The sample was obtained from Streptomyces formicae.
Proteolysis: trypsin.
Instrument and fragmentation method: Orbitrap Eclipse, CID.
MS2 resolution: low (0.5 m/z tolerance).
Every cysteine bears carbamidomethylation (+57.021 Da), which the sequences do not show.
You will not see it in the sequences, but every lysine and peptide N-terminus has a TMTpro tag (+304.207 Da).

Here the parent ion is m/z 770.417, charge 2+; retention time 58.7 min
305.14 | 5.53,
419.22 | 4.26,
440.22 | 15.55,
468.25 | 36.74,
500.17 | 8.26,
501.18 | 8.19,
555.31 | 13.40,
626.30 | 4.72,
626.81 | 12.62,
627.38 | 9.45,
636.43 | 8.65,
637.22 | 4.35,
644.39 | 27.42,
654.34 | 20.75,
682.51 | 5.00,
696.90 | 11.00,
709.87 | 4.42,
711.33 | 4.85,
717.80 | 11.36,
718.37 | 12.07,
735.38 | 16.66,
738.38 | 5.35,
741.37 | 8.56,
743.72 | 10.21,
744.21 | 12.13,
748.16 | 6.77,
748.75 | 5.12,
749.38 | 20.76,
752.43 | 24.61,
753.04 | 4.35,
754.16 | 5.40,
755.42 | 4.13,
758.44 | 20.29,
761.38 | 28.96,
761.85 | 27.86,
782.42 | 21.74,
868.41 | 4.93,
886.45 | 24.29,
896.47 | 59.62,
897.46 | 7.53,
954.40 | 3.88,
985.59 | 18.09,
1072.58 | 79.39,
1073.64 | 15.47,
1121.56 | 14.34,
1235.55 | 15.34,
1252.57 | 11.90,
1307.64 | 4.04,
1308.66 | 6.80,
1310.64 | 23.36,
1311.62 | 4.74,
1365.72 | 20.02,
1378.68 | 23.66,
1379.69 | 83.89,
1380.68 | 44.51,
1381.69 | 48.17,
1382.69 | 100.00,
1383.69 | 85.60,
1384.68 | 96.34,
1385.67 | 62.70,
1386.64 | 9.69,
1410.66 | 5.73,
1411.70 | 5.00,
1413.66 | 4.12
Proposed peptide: YSVQNPQMLR
Confidence: 0.99
Not ruled out: none
Formula: C61[13C]7H111N17[15N]2O19S
Matched intensity: 36%
Bonds covered: 8 of 9
From protein: DUF124 domain-containing protein (KY5_5318, A0A291QFP7)
Residues: 17-26
Measured neutral mass: 1538.819 Da
Residues whose order the peaks leave open: P6-Q7
Peak assignments: 419.22 = y3, 644.39 = y5, 758.44 = y6, 886.45 = y7, 985.59 = y8, 1072.58 = y9, 468.25 = b1, 555.31 = b2, 654.34 = b3, 782.42 = b4, 896.47 = b5, 1121.56 = b7, 1252.57 = b8, 1365.72 = b9, 627.38 = y5-NH3, 741.37 = y6-NH3, 636.43 = b3-H2O, 1235.55 = b8-NH3, 440.22 = a1, 761.38 = precursor-H2O^2, 897.46 = b5 M+1, 1073.64 = y9 M+1